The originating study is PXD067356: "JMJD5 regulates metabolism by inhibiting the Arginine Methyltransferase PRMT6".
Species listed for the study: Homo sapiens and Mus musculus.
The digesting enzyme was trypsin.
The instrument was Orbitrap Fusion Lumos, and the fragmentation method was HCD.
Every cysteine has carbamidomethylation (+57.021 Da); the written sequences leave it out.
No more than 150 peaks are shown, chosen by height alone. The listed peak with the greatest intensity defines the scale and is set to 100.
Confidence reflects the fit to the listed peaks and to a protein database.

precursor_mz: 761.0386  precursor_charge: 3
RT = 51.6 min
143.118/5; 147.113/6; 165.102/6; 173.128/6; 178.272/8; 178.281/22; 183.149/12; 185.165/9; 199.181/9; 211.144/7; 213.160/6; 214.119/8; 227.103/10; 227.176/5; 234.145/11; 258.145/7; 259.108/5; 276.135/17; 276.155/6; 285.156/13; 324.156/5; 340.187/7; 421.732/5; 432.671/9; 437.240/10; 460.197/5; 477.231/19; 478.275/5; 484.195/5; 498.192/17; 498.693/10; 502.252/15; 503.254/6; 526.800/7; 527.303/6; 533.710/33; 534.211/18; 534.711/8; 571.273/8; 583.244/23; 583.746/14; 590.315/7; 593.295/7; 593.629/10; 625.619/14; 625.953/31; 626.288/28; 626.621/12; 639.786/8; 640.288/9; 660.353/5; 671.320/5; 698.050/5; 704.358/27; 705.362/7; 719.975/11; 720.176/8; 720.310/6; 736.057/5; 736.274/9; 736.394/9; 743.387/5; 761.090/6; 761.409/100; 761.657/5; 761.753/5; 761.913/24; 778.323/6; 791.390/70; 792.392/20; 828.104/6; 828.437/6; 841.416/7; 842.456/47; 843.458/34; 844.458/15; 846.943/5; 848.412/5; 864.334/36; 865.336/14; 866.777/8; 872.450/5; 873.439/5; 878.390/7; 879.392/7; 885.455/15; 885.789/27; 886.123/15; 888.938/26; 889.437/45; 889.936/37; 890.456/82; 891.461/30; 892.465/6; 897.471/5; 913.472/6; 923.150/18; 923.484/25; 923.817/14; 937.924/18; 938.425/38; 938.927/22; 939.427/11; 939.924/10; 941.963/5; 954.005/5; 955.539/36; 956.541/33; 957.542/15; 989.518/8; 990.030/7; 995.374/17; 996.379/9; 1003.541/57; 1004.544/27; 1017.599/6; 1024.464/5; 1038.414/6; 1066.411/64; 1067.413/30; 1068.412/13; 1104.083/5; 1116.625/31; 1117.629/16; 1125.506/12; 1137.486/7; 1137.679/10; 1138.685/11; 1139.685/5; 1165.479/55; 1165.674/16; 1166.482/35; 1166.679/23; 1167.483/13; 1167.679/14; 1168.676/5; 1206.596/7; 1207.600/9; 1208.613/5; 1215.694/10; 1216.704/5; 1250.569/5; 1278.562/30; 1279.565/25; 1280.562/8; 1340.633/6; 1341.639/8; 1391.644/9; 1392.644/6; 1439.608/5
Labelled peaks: 147.113 y1; 185.165 VL-CO internal; 199.181 LL-CO internal; 213.160 VL internal; 227.176 LL internal; 234.145 y2; 432.671 b7++; 477.231 y4; 498.192 b8++; 498.693 b8++ isotope; 533.710 b9++; 534.211 b9++ isotope; 534.711 b9++ 2nd isotope; 583.244 b10++; 583.746 b10++ isotope; 590.315 y5; 639.786 b11++; 640.288 b11++ isotope; 704.358 y6; 705.362 y6 isotope; 736.274 b6; 791.390 y7; 792.392 y7 isotope; 864.334 b7; 865.336 b7 isotope; 872.450 y8-H2O; 873.439 y8-NH3; 890.456 y8; 891.461 y8 isotope; 892.465 y8 2nd isotope; 995.374 b8; 996.379 b8 isotope; 1003.541 y9; 1004.544 y9 isotope; 1038.414 a9; 1066.411 b9; 1067.413 b9 isotope; 1068.412 b9 2nd isotope; 1116.625 y10; 1117.629 y10 isotope; 1137.486 a10; 1165.479 b10; 1166.482 b10 isotope; 1167.483 b10 2nd isotope; 1215.694 y11; 1216.704 y11 isotope; 1250.569 a11; 1278.562 b11; 1279.565 b11 isotope; 1280.562 b11 2nd isotope; 1391.644 b12; 1392.644 b12 isotope
Match: DRMSMDQMAVLLVSNINESK
ID confidence: 99%
Modifications: none
Formula: C93H161N27O33S3
Share of listed intensity explained: 44%
Bonds covered: 13 of 19
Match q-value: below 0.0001
Measured neutral mass: 2280.094 Da